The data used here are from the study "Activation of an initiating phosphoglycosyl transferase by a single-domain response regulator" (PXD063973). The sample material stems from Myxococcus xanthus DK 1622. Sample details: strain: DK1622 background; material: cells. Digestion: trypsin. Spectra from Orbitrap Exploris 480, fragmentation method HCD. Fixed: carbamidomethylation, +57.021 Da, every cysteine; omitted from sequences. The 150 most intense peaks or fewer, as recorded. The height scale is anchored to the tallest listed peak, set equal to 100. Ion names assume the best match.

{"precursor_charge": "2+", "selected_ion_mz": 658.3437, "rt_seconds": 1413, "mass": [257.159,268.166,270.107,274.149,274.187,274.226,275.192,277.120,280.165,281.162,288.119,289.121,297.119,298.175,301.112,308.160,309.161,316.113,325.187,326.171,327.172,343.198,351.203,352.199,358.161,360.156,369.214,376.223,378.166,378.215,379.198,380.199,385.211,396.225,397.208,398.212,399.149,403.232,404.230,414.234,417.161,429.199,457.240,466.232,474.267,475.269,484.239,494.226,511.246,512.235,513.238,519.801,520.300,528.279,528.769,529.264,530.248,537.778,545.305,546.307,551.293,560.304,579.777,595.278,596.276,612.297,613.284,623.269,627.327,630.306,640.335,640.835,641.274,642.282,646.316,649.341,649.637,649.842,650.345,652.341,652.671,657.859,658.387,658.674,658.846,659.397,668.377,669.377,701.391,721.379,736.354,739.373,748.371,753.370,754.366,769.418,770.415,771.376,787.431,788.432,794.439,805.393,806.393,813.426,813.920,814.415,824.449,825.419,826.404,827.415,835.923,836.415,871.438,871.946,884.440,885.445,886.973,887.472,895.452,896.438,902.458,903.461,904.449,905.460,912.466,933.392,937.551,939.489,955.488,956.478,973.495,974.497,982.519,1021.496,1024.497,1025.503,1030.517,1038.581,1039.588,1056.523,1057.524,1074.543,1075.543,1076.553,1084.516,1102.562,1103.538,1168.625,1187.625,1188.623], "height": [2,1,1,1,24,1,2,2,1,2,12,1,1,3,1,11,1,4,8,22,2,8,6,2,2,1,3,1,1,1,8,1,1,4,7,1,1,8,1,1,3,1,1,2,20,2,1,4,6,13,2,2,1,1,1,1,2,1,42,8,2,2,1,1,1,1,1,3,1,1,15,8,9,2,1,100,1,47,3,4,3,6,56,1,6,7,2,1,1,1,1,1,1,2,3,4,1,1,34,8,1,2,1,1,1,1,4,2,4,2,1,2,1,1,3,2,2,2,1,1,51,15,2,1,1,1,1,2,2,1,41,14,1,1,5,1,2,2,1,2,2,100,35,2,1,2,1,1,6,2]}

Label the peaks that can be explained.
y(2)-NH3 = 257.16 | int. TAD-H2O = 270.11 | y(2) = 274.19 | y(2) 13C = 275.19 | int. TAD = 288.12 | int. TAD 13C = 289.12 | int. ADE = 316.11 | b(3)-H2O = 325.19 | b(3)-NH3 = 326.17 | b(3)-NH3 13C = 327.17 | b(3) = 343.20 | int. DEL = 358.16 | y(7)-H2O++ = 385.21 | b(4)-H2O = 396.23 | b(4)-NH3 = 397.21 | b(4)-NH3 13C = 398.21 | y(3) = 403.23 | b(4) = 414.23 | int. TADE = 417.16 | int. ADEL = 429.20 | y(4)-NH3 = 457.24 | y(4) = 474.27 | y(4) 13C = 475.27 | b(5)-H2O = 511.25 | b(5)-NH3 = 512.24 | b(5)-NH3 13C = 513.24 | y(5)-NH3 = 528.28 | y(10)-H2O++ = 528.77 | b(5) = 529.26 | y(10)++ = 537.78 | y(5) = 545.31 | y(5) 13C = 546.31 | b(6)-NH3 = 641.27 | b(6)-NH3 13C = 642.28 | p-H2O++ = 649.34 | p-H2O++ 13C = 649.84 | p-H2O++ 13C2 = 650.35 | b(7)-NH3 = 754.37 | y(7)-H2O = 769.42 | y(7)-H2O 13C = 770.42 | y(7) = 787.43 | y(7) 13C = 788.43 | y(8)-H2O = 884.44 | y(8)-H2O 13C = 885.45 | b(9)-H2O = 895.45 | b(9)-NH3 = 896.44 | y(8) = 902.46 | y(8) 13C = 903.46 | y(9)-H2O = 955.49 | y(9) = 973.50 | y(9) 13C = 974.50 | b(10)-H2O = 1024.50 | b(10)-H2O 13C = 1025.50 | y(10)-H2O = 1056.52 | y(10)-H2O 13C = 1057.52 | y(10) = 1074.54 | y(10) 13C = 1075.54 | y(10) 13C2 = 1076.55 | y(11) = 1187.63 | y(11) 13C = 1188.62

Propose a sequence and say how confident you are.
QLTADELAAEVR
Confidence in the match: very strong

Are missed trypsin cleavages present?
No missed sites.

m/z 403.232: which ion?
The m/z 403.232 peak is y(3), meaning the last 3 residues (EVR), charge 1+.